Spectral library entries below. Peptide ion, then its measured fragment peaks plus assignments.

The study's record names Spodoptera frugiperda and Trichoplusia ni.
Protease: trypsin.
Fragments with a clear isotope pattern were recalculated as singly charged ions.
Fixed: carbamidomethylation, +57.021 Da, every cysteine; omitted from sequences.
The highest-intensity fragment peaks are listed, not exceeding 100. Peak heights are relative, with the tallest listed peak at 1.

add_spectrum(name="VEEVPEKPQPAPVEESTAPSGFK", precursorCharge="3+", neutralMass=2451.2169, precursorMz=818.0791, peaks={127.169: 0.02, 129.102: (0.12, "y1-H2O"), 136.634: 0.02, 147.112: (0.05, "y1"), 157.134: 0.03, 169.134: (0.11, "int(VP-CO)"), 170.231: 0.02, 178.198: 0.02, 183.114: 0.04, 185.129: 0.04, 197.128: (0.03, "int(VP)"), 201.123: (0.32, "a2"), 226.118: (0.10, "int(PQ)"), 227.102: (0.09, "int(PE)"), 229.118: (0.46, "b2"), 239.184: 0.02, 240.133: 0.04, 259.093: (0.05, "int(EE)"), 295.770: 0.02, 326.170: (0.05, "int(EVP)"), 340.148: (0.04, "b3-H2O"), 355.197: (0.22, "int(PEK)"), 358.161: (0.54, "b3"), 394.209: (0.04, "int(PQPA)"), 429.233: (0.03, "a4"), 445.230: 0.03, 457.230: (0.05, "b4"), 523.288: 0.10, 535.287: (0.36, "y5"), 580.309: (0.13, "int(PEKPQ)"), 590.339: 0.03, 606.324: (0.10, "y6"), 624.810: (0.13, "y12++"), 707.379: (0.04, "y7"), 725.845: 0.04, 748.400: 0.34, 784.942: 0.05, 794.405: (0.16, "y8"), 800.423: 0.10, 821.410: (0.03, "y16++"), 847.457: 0.03, 923.450: (0.09, "y9"), 945.503: 0.04, 971.475: 0.04, 999.499: (0.11, "b19-NH3++"), 1034.476: (0.04, "y10-H2O"), 1036.505: 0.03, 1052.485: (0.19, "y10"), 1085.553: 0.05, 1151.566: (0.04, "y11"), 1248.613: (0.57, "y12"), 1319.655: (0.03, "y13"), 1359.749: 0.03, 1416.704: (0.32, "y14"), 1450.704: 0.04, 1570.885: 0.28, 1634.865: 1.00, 1641.814: (0.25, "y16"), 1996.002: (0.42, "y19")})
How sure: 0.99

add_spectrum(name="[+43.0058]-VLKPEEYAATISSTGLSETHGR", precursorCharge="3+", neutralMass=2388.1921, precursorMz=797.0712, peaks={123.206: 0.03, 129.103: 0.26, 129.111: 0.03, 136.076: (0.07, "Y immonium"), 143.082: (0.05, "b1"), 148.716: 0.03, 153.873: 0.03, 175.118: (0.03, "y1"), 187.143: 0.06, 189.204: 0.03, 222.322: 0.03, 226.118: 0.04, 242.188: (0.11, "int(LK)"), 287.303: 0.03, 394.422: 0.03, 401.437: 0.04, 468.137: 0.13, 470.245: (0.04, "y4"), 486.147: 0.07, 487.257: (0.11, "b8++"), 519.202: 0.06, 522.763: (0.05, "b9++"), 564.286: (0.06, "b10-H2O++"), 566.277: (0.07, "y11++"), 573.299: (0.07, "b10++"), 581.221: 0.21, 607.877: 0.04, 621.332: (0.04, "b11-NH3++"), 686.326: (0.41, "y6"), 713.552: 0.04, 730.848: 0.05, 739.393: (0.12, "b6"), 744.339: 0.09, 760.386: 0.05, 799.405: (0.14, "y7"), 831.415: 0.05, 856.420: (0.45, "y8"), 902.466: (0.24, "b7"), 957.472: (0.36, "y9"), 1003.495: (0.16, "y19++"), 1003.979: 0.18, 1044.510: (0.41, "y10"), 1127.574: (0.20, "b10-H2O"), 1131.536: (1.00, "y11"), 1133.569: 0.05, 1244.621: (0.14, "y12"), 1345.666: (0.07, "y13"), 1989.888: 0.12})
How sure: 0.85